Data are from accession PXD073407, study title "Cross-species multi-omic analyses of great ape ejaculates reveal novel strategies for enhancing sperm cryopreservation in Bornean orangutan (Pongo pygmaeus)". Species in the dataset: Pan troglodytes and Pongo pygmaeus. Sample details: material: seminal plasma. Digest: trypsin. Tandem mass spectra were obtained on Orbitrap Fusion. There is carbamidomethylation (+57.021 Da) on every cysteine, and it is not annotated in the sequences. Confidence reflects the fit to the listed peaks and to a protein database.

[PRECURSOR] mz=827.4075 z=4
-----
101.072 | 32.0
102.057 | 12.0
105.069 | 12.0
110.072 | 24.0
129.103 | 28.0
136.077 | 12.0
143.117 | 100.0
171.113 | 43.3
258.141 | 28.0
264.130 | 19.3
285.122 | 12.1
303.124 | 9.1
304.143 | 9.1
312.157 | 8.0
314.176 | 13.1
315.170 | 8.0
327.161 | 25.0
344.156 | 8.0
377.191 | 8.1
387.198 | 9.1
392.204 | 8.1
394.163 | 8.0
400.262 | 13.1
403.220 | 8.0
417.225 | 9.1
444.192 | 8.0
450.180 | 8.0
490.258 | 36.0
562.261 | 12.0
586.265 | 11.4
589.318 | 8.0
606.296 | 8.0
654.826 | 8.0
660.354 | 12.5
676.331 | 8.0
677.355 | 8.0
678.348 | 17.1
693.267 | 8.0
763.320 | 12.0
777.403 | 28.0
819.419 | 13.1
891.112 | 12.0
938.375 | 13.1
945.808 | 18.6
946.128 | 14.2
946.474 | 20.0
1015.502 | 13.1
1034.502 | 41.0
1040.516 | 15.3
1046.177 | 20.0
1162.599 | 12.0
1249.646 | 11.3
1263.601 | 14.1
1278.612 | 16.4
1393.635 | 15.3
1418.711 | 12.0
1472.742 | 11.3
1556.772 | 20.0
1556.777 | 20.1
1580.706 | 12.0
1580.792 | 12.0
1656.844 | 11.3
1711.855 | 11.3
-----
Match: GISSQYSNTEERLWVHGLSKEQTSVSGAQK
Est. probability: 90%
Mods: none
Elemental formula: C141H224N42O50
Explained intensity: 50%
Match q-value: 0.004
Precursor neutral mass: 3305.601 Da
Peak labels:
mz,ion
143.12,a2
171.11,b2
1034.50,y10
490.26,y5
129.10,y1-H2O
258.14,b3
777.40,y8
327.16,b4-H2O
110.07,imm. H
1556.78,y15
1046.18,y28+++
819.42,y16-H2O++
136.08,imm. Y
891.11,y24+++
1162.60,y11
1580.79,b29++
1249.65,y12
1472.74,y26-H2O++
417.23,y12+++
344.16,internal-SGAQ
403.22,y4
589.32,y6